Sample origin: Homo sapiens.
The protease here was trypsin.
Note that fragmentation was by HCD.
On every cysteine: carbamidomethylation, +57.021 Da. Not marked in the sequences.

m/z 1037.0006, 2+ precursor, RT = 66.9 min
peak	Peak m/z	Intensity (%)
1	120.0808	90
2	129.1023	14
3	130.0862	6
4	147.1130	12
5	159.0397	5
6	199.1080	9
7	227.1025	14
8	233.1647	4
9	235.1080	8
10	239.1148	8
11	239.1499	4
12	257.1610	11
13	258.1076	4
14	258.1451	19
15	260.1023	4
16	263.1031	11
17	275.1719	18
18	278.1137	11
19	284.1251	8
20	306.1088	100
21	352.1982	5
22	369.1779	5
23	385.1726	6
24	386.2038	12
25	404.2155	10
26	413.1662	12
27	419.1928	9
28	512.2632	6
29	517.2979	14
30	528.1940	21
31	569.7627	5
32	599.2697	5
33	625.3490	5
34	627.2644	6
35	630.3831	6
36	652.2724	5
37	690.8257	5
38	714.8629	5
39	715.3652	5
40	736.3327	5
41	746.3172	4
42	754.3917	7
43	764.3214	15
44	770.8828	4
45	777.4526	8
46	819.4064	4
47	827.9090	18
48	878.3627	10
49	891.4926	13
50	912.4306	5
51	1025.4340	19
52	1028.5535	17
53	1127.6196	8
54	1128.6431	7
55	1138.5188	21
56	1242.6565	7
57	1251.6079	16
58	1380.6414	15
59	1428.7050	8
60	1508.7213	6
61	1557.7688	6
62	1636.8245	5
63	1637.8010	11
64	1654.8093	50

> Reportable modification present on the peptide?
Yes, the peptide is modified: carbamylation on the N-terminus.

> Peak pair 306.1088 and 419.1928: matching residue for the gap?
Gap: 113.0840 | Match: leucine or isoleucine (L/I) | Residue mass: 113.0841

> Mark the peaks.
147.1130: y(1)+ +K | 275.1719: y(2)+ +Q | 404.2155: y(3)+ +E | 517.2979: y(4)+ +L | 630.3831: y(5)+ +L | 777.4526: y(6)+ +F | 891.4926: y(7)+ +N | 1028.5535: y(8)+ +H | 1127.6196: y(9)+ +V | 1242.6565: y(10)+ +D | 1428.7050: y(12)+ +GE | 714.8629: y(12)++ | 1557.7688: y(13)+ +E | 1654.8093: y(14)+ +P | 827.9090: y(14)++ | 159.0397: b(1)+ +[+43.0058]-D | 306.1088: b(2)+ +F | 419.1928: b(3)+ +L | 129.1023: y(1)-H2O+ | 130.0862: y(1)-NH3+ | 257.1610: y(2)-H2O+ | 258.1451: y(2)-NH3+ | 386.2038: y(3)-H2O+ | 278.1137: a(2)+ | 199.1080: internal PE-CO | 227.1025: internal PE | 258.1076: internal EQ | 284.1251: internal PEG | 413.1662: internal PEGE | 512.2632: internal HNFL | 528.1940: internal PEGED | 627.2644: internal PEGEDV | 120.0808: immonium F | 715.3652: y(12)++ M+1

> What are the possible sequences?
[+43.0058]-DFLPEGEDVHNFLLEQK
Reliability: 99%